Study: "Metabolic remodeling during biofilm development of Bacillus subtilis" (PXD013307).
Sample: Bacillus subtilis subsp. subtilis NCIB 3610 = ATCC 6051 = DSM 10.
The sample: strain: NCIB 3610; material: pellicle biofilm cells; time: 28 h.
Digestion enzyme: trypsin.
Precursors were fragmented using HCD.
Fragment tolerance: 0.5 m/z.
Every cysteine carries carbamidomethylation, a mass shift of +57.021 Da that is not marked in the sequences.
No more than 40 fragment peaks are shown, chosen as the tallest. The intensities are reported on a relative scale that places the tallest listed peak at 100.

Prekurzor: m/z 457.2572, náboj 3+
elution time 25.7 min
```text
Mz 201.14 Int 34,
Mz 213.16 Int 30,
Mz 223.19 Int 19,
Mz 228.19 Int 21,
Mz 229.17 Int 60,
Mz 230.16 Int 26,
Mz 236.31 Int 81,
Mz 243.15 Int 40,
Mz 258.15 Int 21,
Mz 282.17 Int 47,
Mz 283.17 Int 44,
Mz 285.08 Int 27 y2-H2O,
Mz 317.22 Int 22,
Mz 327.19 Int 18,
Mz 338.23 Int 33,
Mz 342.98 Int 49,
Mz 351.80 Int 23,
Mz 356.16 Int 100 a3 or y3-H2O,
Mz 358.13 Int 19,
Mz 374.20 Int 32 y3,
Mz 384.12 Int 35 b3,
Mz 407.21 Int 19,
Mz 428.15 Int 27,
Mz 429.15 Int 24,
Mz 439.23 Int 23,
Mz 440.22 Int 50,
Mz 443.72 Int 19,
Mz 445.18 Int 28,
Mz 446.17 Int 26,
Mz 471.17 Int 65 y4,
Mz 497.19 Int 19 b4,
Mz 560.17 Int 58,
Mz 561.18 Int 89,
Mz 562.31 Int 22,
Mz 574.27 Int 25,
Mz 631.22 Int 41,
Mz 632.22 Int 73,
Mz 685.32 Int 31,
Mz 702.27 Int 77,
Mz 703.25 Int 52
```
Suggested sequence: VFHIVTSDPARK (confidence 90%)
Calculated monoisotopic mass: 1368.7514 Da
Precursor mass error: -1.2 ppm
Explained intensity: 18%
Backbone bonds with an ion: 4 of 11
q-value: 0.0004
Source protein: Aspartokinase 3 (yclM, P94417)
Location: 20-31
Residues whose order the peaks leave open: V1-H3, V5-D8, A10-K12